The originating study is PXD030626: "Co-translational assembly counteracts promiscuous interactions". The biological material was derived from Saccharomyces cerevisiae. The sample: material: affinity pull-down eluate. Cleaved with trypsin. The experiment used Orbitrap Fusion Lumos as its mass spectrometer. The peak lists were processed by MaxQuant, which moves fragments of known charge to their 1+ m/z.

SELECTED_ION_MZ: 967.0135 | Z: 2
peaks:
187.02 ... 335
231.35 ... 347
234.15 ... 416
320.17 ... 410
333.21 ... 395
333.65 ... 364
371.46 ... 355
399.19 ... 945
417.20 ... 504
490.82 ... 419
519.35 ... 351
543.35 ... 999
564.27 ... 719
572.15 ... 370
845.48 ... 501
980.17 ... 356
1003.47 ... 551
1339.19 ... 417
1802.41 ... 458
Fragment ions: 234.15 -> y2; 333.21 -> y3; 543.35 -> y5; 417.20 -> b4; 564.27 -> b5; 399.19 -> b4-H2O
Peptide candidates:
- [Acetyl]-SSSLFILDENLEPLVSK [probable, 90%]
Monoisotopic mass: 1932.0092 Da; Mass error: +1.7 ppm; Matched intensity: 43%; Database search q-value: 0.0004; Observed mass: 1932.012 Da